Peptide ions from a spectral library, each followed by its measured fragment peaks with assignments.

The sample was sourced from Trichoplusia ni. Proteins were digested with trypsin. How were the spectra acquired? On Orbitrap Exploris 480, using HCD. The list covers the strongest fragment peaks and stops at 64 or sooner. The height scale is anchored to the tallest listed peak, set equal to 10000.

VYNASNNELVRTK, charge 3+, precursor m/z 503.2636
120.081/407;
129.102/617 y(1)-H2O;
130.086/398 y(1)-NH3;
133.043/244;
136.076/10000 imm(Y);
141.066/283;
143.118/326;
147.113/717 y(1);
158.092/1337 internal NA-CO;
186.087/1044 internal NA;
203.102/266;
233.092/431;
235.144/5229 a(2);
239.151/251;
248.160/263 y(2);
255.108/246;
256.176/199 internal VR;
261.087/302;
263.139/912 b(2);
278.113/1137 internal YN;
349.151/262 internal YNA;
375.235/633;
404.261/1301 y(3);
485.319/270 y(4)-H2O;
486.304/290 y(4)-NH3;
487.273/193 y(8)++;
507.617/198;
522.279/343 y(9)-NH3++;
526.292/325;
526.627/590;
530.790/921 y(9)++;
540.629/284;
553.983/228;
554.315/330;
557.305/256 y(10)-H2O++;
557.797/279 y(10)-NH3++;
559.649/272;
563.315/312;
565.859/240;
566.308/781 y(10)++;
568.990/775;
569.323/909;
571.803/252;
583.326/435;
602.014/370;
606.306/373;
607.380/193;
614.818/781 y(11)-NH3++;
616.351/243;
616.414/1731 y(5);
623.331/1541 y(11)++;
628.820/195;
696.351/355 y(12)-NH3++;
704.863/734 y(12)++;
705.364/793 y(12)++ isotope;
745.457/842 y(6);
859.498/1077 y(7);
932.480/238;
956.520/370 y(8)-NH3;
973.539/1039 y(8);
1043.547/491 y(9)-NH3;
1060.574/1952 y(9);
1131.618/557 y(10);
1256.625/197
Probability: 90%

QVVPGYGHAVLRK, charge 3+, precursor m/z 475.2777
120.081/594;
129.102/1542 y(1)-H2O;
130.086/743 y(1)-NH3;
131.082/674;
136.076/1477 imm(Y);
147.113/705 y(1);
155.082/1359 internal PG;
167.092/368 internal GH-CO;
173.128/3049;
182.129/1946;
183.113/2024;
195.088/480 internal GH;
200.139/2380 a(2);
201.123/652;
210.123/2115 b(2)-H2O;
211.108/508 b(2)-NH3;
228.134/1495 b(2);
254.150/390 internal VPG;
256.616/726;
275.125/349;
309.192/1630 b(3)-H2O;
362.234/1157 y(6)++;
366.545/3306 y(10)+++;
375.166/599 internal PGYG;
390.747/365 y(7)++;
396.711/712;
416.298/755 y(3);
426.574/1199;
436.742/569;
458.309/596;
463.267/612 b(5)-H2O;
469.273/1912 parent-H2O+++;
472.279/829 y(8)++;
484.230/422;
485.266/2556;
500.787/2433 y(9)++;
512.228/475 internal PGYGH;
515.160/342;
515.366/1722 y(4);
521.734/479;
540.307/1058;
548.274/352;
549.314/10000 y(10)++;
576.338/564;
583.263/409 internal PGYGHA;
586.404/3528 y(5);
588.547/456;
590.341/401 y(11)-NH3++;
598.847/1660 y(11)++;
602.299/362;
604.355/638;
610.508/558;
610.909/382;
616.111/409;
626.327/356 b(6)-H2O;
656.324/497;
683.349/1127 b(7)-H2O;
723.466/753 y(6);
724.682/454;
756.378/602;
780.485/1923 y(7);
943.551/628 y(8);
1000.566/1020 y(9);
1097.619/495 y(10)
Probability: 99%